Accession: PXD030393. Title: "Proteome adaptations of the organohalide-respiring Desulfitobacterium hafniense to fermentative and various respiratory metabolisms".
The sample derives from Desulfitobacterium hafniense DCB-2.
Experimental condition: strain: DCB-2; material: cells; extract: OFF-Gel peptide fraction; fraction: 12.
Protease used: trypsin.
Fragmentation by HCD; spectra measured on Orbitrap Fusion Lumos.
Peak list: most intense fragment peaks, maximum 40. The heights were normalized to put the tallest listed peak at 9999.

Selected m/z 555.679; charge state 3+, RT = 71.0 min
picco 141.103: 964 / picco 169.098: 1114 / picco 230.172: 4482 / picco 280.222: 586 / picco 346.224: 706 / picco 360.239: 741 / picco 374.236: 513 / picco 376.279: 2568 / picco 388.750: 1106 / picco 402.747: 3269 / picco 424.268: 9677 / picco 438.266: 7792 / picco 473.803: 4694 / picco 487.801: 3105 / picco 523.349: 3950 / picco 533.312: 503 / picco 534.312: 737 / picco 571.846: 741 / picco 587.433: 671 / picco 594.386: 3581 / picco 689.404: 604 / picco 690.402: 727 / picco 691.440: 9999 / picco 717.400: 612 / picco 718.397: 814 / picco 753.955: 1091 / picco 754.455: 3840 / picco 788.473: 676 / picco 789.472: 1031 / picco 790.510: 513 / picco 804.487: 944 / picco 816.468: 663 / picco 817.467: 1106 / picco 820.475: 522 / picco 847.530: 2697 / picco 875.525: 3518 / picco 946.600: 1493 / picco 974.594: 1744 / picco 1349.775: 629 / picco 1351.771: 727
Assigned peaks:
ion	m/z
y1 +K(tmt)	376.28
y2 +F	523.35
y3 +A	594.39
y4 +P	691.44
y4++	346.22
y5 +V	790.51
b1 +(tmt)-K(tmt)	587.43
b2++ +C(cam)	374.24
b3 +G	804.49
b3++	402.75
b4 +A	875.53
b4++	438.27
b5 +V	974.59
b5++	487.80
b7++ +PA	571.85
a4	847.53
a5	946.60
internal PA-CO	141.10
internal PA	169.10
intact tag	230.17
Rank 1: (tmt)-K(tmt)C(cam)GAVPAFK(tmt)
Probability correct: 99%
Mods: a TMT 6/10/11-plex tag on the N-terminus, a TMT 6/10/11-plex tag on K1, carbamidomethylation on C2 and a TMT 6/10/11-plex tag on K9
Chemical formula: C68[13C]12H132N15[15N]3O17S
Bonds covered: 8 of 8
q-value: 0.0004
Source protein: Methionine aminopeptidase (map, B8G1Y8)
Position in protein: 50-58
Neutral mass: 1664.015 Da